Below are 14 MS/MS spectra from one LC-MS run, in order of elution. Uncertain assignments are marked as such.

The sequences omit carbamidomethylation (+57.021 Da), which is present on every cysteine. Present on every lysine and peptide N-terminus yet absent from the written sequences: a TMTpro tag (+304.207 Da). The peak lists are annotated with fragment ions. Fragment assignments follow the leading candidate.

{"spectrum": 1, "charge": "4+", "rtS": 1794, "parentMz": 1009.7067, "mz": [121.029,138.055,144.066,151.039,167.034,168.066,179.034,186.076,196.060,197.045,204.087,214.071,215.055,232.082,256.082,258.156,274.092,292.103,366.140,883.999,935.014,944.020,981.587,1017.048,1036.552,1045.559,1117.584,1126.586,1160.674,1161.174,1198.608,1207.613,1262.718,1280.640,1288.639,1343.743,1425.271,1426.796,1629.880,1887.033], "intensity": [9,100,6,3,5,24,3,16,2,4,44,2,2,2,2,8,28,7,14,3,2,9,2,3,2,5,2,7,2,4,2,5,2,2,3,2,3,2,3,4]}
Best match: unassigned
Precursor neutral mass: 4034.798 Da

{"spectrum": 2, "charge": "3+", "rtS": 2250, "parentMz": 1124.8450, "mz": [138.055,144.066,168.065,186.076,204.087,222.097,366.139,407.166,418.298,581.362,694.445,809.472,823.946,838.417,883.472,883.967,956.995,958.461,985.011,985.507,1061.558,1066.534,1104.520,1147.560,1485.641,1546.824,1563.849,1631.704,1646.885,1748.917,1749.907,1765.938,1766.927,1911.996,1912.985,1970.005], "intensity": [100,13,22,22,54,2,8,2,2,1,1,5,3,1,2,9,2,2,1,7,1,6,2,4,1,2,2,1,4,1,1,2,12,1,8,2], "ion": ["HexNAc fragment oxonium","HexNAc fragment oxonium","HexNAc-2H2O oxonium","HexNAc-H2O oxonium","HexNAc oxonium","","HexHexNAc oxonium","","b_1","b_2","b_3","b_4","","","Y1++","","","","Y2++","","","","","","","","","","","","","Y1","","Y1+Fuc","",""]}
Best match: LYLDHNN(+1809.67)LTR 90%
Formula: C133[13C]7H227N23[15N]2O69
Precursor neutral mass: 3371.513 Da

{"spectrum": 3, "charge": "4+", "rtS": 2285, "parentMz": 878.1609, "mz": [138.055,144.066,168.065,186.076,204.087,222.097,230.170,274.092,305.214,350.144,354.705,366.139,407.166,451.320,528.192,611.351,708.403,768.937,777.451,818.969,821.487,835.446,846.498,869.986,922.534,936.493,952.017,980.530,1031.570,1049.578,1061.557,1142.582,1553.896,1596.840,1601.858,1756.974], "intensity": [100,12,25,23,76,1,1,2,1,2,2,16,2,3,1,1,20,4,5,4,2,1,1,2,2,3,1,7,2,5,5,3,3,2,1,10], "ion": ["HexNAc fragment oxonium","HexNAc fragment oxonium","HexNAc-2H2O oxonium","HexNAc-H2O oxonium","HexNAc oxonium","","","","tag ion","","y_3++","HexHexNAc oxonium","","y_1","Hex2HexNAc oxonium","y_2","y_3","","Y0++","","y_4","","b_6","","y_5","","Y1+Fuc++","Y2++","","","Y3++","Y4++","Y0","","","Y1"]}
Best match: GGNVTLPCK, glycosylated (about 1956 Da of glycan, composition uncertain) 90%
Precursor neutral mass: 3508.614 Da

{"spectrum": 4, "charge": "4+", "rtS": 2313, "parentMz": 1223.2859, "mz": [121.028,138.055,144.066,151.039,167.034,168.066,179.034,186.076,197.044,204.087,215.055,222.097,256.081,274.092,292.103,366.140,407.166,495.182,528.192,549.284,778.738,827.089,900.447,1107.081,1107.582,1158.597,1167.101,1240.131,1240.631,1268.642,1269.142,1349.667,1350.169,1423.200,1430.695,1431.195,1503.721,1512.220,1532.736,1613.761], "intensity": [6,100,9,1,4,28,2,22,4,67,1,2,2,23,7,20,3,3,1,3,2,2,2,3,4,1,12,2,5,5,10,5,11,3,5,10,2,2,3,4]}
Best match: no confident match
Precursor neutral mass: 4889.114 Da

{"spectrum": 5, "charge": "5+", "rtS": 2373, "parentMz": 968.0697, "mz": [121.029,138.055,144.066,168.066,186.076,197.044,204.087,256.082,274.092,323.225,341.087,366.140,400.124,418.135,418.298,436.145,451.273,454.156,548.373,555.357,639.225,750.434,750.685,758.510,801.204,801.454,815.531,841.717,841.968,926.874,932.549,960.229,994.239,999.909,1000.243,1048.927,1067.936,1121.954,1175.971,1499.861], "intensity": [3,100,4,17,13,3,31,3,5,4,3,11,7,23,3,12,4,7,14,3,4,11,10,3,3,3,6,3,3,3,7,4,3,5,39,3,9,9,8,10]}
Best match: unidentified
Precursor neutral mass: 4835.312 Da

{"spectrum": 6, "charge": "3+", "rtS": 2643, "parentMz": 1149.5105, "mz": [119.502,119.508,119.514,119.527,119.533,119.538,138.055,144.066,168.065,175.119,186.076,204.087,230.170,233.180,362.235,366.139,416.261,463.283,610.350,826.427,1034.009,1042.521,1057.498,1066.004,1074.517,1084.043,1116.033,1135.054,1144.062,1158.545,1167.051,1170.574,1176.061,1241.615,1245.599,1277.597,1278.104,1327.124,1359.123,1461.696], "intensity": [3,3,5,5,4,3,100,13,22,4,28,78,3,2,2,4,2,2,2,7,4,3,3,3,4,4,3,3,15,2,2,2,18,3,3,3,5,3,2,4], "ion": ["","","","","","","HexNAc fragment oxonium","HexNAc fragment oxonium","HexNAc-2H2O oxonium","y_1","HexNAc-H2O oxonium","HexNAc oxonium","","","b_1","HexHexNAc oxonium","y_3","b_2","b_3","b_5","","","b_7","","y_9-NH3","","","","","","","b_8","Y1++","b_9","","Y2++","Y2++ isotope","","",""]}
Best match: GTFTDCALAN(+1298.48)M(+15.99)TEQIR 90%
Formula: C133[13C]7H229N27[15N]2O66S2
Precursor neutral mass: 3445.510 Da

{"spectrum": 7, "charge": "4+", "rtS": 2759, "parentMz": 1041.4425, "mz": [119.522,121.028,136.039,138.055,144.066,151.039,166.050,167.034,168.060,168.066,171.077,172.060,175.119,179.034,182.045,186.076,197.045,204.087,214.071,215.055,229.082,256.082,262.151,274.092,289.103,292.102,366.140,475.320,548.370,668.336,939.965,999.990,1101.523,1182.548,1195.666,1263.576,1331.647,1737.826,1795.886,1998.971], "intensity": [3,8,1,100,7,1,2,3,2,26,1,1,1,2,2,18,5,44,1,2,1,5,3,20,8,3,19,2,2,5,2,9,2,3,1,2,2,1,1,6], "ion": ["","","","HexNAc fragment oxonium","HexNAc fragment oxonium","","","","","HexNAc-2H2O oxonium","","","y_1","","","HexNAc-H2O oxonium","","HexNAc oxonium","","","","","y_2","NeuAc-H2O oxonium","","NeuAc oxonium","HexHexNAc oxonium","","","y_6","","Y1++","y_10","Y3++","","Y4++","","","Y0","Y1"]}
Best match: FENQTGFPPPDSR carrying about 2367 Da of N-glycan of unsettled composition 90%
Precursor neutral mass: 4161.741 Da

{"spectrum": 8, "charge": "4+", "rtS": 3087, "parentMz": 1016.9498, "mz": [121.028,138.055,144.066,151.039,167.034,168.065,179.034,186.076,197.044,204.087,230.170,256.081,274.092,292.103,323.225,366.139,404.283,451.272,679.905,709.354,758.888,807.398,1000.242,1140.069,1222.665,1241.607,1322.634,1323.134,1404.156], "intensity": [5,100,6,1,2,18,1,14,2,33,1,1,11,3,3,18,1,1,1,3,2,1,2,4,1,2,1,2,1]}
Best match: unidentified
Precursor neutral mass: 4063.770 Da

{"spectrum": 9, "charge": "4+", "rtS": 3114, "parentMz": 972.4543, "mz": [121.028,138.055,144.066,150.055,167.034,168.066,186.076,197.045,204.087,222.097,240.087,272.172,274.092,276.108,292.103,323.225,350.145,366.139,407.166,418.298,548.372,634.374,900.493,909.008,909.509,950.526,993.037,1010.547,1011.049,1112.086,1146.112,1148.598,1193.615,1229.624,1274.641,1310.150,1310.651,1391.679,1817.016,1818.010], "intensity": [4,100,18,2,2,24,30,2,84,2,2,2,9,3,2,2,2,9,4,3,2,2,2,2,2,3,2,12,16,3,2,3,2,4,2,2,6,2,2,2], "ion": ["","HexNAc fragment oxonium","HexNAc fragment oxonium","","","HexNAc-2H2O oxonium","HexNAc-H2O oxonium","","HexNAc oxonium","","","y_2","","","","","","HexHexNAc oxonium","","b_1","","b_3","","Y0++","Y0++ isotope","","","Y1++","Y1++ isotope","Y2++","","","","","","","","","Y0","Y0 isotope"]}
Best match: ITDIENGSLANIPR carrying about 2070 Da of N-glycan of unsettled composition 90%
Precursor neutral mass: 3885.788 Da

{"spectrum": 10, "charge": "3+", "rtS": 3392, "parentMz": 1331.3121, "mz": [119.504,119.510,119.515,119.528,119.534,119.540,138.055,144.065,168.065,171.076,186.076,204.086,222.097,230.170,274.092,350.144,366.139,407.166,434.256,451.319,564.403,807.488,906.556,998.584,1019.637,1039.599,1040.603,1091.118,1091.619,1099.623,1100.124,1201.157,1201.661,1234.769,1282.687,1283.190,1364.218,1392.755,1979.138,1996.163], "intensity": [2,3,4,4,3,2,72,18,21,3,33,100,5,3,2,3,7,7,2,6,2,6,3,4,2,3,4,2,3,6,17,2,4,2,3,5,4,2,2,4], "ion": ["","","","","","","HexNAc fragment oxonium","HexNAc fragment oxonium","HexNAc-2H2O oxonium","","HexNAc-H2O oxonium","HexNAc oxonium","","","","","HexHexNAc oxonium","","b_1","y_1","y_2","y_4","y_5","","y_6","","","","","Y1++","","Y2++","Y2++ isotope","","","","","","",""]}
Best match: EVNDTLLVNELK with an N-glycan of about 1997 Da, composition not settled 90%
Precursor neutral mass: 3990.914 Da

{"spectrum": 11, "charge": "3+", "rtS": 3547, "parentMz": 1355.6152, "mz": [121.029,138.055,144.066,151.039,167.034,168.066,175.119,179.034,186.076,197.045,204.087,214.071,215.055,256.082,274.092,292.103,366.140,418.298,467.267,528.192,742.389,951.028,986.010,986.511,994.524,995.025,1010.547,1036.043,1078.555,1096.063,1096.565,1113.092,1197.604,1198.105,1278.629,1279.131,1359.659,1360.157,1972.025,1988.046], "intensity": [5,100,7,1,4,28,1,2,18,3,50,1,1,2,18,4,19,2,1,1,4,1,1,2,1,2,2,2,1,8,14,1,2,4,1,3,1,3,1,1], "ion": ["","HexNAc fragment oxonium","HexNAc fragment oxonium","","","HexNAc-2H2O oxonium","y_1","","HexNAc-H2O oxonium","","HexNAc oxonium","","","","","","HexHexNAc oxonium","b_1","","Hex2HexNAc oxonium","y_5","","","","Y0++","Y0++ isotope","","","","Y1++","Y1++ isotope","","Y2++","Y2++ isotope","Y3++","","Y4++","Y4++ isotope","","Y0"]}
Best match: LANLTQGEDQYYLR with an N-glycan of about 2077 Da, composition not settled 90%
Precursor neutral mass: 4063.824 Da

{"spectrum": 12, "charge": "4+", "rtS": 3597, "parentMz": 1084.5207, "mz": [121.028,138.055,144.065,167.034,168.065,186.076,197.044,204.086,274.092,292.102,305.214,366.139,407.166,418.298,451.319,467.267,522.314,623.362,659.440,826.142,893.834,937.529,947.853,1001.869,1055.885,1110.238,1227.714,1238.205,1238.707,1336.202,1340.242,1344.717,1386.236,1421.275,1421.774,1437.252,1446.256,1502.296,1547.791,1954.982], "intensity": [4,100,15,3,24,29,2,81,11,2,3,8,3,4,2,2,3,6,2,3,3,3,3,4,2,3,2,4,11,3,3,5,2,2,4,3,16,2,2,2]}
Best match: unknown
Precursor neutral mass: 4334.054 Da

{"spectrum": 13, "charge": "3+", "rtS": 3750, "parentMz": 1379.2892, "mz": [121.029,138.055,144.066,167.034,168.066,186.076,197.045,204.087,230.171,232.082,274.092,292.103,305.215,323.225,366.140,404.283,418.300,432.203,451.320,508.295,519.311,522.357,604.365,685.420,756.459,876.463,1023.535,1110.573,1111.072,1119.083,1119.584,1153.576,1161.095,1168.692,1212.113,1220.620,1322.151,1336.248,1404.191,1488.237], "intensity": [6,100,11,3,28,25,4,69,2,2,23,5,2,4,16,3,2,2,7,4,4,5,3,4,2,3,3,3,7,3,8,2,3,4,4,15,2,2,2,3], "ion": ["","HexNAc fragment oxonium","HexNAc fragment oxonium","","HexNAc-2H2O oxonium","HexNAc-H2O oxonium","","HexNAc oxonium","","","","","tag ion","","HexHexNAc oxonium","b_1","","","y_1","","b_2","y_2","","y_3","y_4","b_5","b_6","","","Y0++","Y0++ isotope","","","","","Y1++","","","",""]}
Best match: VDLEDFENNTAYAK, glycosylated (about 1899 Da of glycan, composition uncertain) 90%
Precursor neutral mass: 4134.846 Da

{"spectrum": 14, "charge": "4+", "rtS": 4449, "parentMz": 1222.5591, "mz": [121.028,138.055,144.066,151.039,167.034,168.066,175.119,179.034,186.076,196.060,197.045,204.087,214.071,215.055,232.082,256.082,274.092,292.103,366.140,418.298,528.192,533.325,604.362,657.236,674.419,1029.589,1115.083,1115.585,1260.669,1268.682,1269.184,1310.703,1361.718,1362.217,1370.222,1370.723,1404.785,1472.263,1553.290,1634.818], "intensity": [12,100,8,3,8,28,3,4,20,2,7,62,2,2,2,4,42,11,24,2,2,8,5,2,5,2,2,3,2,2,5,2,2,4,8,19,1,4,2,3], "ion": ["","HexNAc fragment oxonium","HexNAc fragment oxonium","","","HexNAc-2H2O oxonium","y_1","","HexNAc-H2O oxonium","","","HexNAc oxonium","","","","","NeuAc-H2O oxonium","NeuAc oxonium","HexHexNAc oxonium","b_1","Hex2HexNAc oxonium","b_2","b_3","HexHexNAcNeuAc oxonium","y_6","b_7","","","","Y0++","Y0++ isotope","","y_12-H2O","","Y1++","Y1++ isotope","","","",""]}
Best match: LDAPTNLQFVNETDSTVLVR plus an N-glycan near 2351 Da; its composition is open 90%
Precursor neutral mass: 4886.207 Da

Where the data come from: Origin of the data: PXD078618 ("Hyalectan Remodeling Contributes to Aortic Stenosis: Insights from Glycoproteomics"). The sample originates from Homo sapiens. Glycoproteomic profiling of human aortic valve leaflets to study extracellular matrix and proteoglycan (hyalectan) remodeling in calcific aortic valve disease. Control valves from transplant donors were compared with noncalcified and calcified regions of diseased valves, multiplexed by TMTpro labelling with a pooled reference channel. Sample conditions: material: aortic valve leaflet; extract: guanidine HCl extract, glycopeptide enriched (HILIC-Z); multiplexed groups: control valve, noncalcified and calcified regions of diseased valve, pooled reference. Peptides were generated by digestion with trypsin. Fragmentation was carried out by HCD, with Orbitrap Ascend as the instrument.